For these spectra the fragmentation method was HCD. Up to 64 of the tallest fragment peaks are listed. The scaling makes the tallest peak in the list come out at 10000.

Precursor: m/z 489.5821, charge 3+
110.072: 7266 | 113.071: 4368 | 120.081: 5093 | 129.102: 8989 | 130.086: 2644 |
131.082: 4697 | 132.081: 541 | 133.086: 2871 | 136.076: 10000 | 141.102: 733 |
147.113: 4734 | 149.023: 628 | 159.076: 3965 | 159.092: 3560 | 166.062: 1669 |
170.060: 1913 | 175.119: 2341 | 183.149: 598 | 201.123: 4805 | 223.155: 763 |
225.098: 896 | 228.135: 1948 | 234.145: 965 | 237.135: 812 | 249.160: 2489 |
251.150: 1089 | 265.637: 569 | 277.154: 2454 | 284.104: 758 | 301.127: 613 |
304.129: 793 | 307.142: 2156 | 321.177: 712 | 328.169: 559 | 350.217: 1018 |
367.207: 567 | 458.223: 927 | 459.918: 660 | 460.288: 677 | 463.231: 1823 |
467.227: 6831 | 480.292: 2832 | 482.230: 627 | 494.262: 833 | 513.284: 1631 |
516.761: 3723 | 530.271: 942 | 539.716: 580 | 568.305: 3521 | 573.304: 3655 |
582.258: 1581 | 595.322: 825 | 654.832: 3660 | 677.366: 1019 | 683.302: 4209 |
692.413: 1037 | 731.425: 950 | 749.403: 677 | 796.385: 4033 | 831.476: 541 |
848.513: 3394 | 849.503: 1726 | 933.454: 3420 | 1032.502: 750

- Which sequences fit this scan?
  GTYLVHLTC(cam)TSSK (confidence 99%)

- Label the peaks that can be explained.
  * 136.076 = immonium Y
* 129.102 = y1-H2O
* 110.072 = immonium H
* 467.227 = y8(2+)
* 147.113 = y1
* 131.082 = a2
* 683.302 = y6
* 796.385 = y7
* 159.076 = b2
* 516.761 = y9(2+)
* 654.832 = y11(2+)
* 573.304 = y10(2+)
* 933.454 = y8
* 130.086 = y1-NH3
* 249.160 = int(YL-CO)
* 277.154 = int(YL)
* 513.284 = int(YLVH)
* 582.258 = y5
* 251.150 = int(HL)
* 350.217 = int(LVH)
* 234.145 = y2
* 458.223 = y8-H2O(2+)
* 237.135 = int(VH)
* 304.129 = b3-H2O
* 223.155 = int(HL-CO)
* 321.177 = y3